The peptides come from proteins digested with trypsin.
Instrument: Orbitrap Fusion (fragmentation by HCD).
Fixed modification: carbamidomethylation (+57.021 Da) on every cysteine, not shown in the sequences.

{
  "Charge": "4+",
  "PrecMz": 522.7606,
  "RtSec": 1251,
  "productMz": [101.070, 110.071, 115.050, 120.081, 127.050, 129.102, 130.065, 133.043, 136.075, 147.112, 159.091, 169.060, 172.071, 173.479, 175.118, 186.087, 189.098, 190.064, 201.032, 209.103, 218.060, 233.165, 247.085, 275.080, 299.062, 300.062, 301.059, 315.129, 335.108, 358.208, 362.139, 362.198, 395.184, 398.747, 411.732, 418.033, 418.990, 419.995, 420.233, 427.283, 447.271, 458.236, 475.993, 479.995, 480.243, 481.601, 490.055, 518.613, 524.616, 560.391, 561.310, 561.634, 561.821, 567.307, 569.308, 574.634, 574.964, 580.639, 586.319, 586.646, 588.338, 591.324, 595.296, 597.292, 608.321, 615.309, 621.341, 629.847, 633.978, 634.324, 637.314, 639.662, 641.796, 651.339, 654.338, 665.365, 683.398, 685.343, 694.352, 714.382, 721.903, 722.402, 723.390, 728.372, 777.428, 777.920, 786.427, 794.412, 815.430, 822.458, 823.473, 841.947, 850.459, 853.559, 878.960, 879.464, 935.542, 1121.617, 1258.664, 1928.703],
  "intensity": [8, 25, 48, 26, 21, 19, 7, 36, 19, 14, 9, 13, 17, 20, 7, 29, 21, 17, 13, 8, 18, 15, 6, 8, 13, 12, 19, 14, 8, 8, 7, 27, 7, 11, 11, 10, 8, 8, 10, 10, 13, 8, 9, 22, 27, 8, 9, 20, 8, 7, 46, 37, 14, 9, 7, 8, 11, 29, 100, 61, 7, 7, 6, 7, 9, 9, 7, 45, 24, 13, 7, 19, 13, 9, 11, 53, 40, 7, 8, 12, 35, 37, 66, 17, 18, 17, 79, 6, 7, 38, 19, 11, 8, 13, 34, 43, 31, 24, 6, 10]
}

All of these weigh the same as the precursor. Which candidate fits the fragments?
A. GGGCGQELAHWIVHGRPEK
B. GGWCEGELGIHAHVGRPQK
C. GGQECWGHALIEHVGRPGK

Select A (GGGCGQELAHWIVHGRPEK). The counts of b and y ions that match are 23 for A, 2 for B and 3 for C.

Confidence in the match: confident, 99%
What each peak is: 586.319 is y5, 786.427 is y13++, 723.390 is y6, 665.365 is y11++, 115.050 is b2, 561.310 is y9++, 629.847 is y10++, 879.464 is y15++ isotope, 822.458 is y7, 722.402 is y12++ isotope, 133.043 is C(cam) immonium, 721.903 is y12++, 878.960 is y15++, 935.542 is y8, 186.087 is GQ internal, 362.198 is y6++, 480.243 is y16++++ isotope, 110.071 is H immonium, 1121.617 is y9, 479.995 is y16++++, 639.662 is y16+++, 129.102 is y1-H2O, 218.060 is GC internal, 777.428 is y13-H2O++, 190.064 is GC-CO internal, 777.920 is y13-NH3++, 172.071 is b3, 315.129 is GQE internal, 147.112 is y1, 841.947 is y14-NH3++, 411.732 is y7++, 420.233 is y10+++, 159.091 is W immonium, 567.307 is y14+++, 850.459 is y14++, 481.601 is y12+++, 209.103 is AH internal, 101.070 is Q immonium, 275.080 is GGC internal, 524.616 is y13+++, 569.308 is y5-NH3, 621.341 is y10-NH3++, 395.184 is AHW internal, 1258.664 is y10